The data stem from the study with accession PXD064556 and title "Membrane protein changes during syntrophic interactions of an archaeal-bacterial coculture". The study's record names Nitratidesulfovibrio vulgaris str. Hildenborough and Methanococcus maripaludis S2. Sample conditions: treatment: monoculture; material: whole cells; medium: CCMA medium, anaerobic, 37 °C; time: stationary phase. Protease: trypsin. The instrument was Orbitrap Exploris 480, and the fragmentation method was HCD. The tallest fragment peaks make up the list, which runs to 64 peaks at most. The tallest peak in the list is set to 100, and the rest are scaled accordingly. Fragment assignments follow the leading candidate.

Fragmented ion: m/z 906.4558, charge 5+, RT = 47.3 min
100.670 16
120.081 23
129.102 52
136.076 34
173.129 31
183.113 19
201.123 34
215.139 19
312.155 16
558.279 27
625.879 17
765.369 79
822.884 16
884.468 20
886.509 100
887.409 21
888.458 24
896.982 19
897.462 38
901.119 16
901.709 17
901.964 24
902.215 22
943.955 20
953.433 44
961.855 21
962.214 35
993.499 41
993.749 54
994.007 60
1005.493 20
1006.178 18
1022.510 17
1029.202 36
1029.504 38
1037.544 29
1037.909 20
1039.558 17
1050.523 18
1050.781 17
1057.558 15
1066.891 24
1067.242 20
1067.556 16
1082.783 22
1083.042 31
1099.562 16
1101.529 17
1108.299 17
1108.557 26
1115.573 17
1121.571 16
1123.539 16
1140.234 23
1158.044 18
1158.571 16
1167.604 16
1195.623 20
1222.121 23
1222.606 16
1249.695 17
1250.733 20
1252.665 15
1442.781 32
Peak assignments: 765.37 [y13++], 994.01 [y17++ 13C], 953.43 [y7], 993.50 [y17++], 136.08 [imm(Y)], 201.12 [b2], 173.13 [a2], 558.28 [b5], 1222.12 [y21++], 1140.23 [y30+++], 120.08 [imm(F)], 887.41 [y15++], 943.96 [y16++], 1005.49 [y26+++], 183.11 [b2-H2O], 1158.04 [y20++], 1022.51 [b9-NH3], 1039.56 [b9], 1101.53 [y19++], 822.88 [y14++], 1123.54 [y9], 312.16 [b3-H2O], 1167.60 [b11]
Best candidate: VTELDPKQQAGYLADEDVLKIESVLEDPATHGIPSWM(+15.99)FNR (90%)
Formula: C201H311N51O66S
Protein's organism: Methanococcus maripaludis
Residues the ladder does not order: V1-T2, E3-D5, P6-Q9, Y12-A14, D15-L19, E22-S23, P28-H31, G32-I33, P34-R40